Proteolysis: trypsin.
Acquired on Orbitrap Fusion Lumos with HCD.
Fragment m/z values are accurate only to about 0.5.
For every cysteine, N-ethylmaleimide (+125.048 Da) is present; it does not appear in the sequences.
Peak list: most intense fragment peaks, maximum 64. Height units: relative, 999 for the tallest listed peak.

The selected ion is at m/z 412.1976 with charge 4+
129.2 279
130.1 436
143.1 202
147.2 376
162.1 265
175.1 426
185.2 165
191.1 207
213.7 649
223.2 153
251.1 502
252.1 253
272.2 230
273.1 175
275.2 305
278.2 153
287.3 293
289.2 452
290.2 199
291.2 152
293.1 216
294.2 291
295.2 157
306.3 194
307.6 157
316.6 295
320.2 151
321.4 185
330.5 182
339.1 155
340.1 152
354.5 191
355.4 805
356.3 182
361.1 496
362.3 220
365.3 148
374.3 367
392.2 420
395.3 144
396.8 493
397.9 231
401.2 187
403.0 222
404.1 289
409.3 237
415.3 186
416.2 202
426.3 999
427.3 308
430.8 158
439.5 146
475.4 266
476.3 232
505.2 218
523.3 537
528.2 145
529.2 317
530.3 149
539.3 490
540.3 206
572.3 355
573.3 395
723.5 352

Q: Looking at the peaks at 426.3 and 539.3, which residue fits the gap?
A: Observed 113.0, residue mass 113.1, matched to leucine or isoleucine (L/I).

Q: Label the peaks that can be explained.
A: 426.3: y3 | 213.7: y3++ | 396.8: b6++ | 539.3: y4 | 289.2: y2 | 175.1: y1 | 723.5: y6 | 427.3: y3 isotope | 272.2: y2-NH3 | 540.3: y4 isotope

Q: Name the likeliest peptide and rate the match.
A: CHTTHSMALIHNR
Confidence: high

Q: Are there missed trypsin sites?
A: No, none.

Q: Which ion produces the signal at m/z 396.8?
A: What appears at m/z 396.8 is b6++, namely the first 6 residues (CHTTHS), charge 2+.

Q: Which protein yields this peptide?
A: DNA replication licensing factor MCM4 (MCM4, P33991, Homo sapiens), residues 331 to 343; number of other genes with the same peptide: 1.

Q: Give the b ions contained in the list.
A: b6.